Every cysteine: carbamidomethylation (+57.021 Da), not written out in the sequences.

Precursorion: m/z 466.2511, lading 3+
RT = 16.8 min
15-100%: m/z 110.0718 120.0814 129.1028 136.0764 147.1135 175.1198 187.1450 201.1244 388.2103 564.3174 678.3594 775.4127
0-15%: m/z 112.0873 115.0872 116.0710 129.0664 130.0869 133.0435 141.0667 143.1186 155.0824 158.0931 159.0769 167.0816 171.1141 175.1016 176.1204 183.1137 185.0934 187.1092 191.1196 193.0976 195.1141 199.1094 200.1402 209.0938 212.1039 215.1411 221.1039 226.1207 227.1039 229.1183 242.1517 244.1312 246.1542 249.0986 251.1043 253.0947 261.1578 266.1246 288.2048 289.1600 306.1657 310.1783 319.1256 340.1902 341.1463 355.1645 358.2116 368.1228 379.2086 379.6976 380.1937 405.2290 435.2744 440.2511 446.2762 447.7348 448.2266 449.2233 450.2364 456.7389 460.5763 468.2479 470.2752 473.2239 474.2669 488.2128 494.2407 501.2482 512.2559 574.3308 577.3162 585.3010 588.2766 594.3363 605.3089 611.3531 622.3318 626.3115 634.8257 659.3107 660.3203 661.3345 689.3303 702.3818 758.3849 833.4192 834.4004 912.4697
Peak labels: 175.1198 y1 | 288.2048 y2 | 435.2744 y3 | 564.3174 y4 | 678.3594 y5 | 775.4127 y6 | 388.2103 y6++ | 912.4697 y7 | 456.7389 y7++ | 577.3162 y9++ | 634.8257 y10++ | 244.1312 b2 | 622.3318 b5 | 158.0931 y1-NH3 | 661.3345 y5-NH3 | 758.3849 y6-NH3 | 379.2086 y6-H2O++ | 379.6976 y6-NH3++ | 447.7348 y7-H2O++ | 448.2266 y7-NH3++ | 512.2559 y8-NH3++ | 626.3115 y10-NH3++ | 226.1207 b2-H2O | 227.1039 b2-NH3 | 340.1902 b3-NH3 | 468.2479 b4-NH3 | 605.3089 b5-NH3 | 473.2239 b8-NH3++ | 594.3363 a5 | 460.5763 precursor-NH3+++ | 201.1244 DL-CO internal | 212.1039 PN internal | 229.1183 DL internal | 242.1517 LQ internal | 266.1246 QH internal | 341.1463 PNE internal | 488.2128 PNEF internal | 494.2407 DLQH internal | 110.0718 immonium H | 112.0873 immonium R-NH3 | 120.0814 immonium F
First choice: KDLQHPNEFIR (0.99)
Modifications: none | Molecular formula: C62H97N19O18 | Monoisotopic mass: 1395.7259 Da | Mass error: +4.0 ppm | From protein: Coatomer subunit beta (COPB1, P53618) | Position in protein: 107-117 | Species: Homo sapiens | Stretches of unproven order: L3-Q4

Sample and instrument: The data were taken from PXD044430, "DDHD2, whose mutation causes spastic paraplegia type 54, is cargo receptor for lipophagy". Species of origin: Homo sapiens. The study sought to define the protein interaction partners of DDHD2, whose mutation causes spastic paraplegia type 54. FLAG-tagged DDHD2 was transiently expressed in 293T cells treated with oleic acid, immunoprecipitated with anti-FLAG beads, and the co-purified proteins were identified by mass spectrometry. Conditions of this sample: strain: 293T; material: cell lysate; genotype: FLAG-DDHD2 overexpression; treatment: oleic acid; extract: anti-FLAG immunoprecipitation. Protein digestion was performed with trypsin. Which instrument and fragmentation? Orbitrap Fusion Lumos and HCD.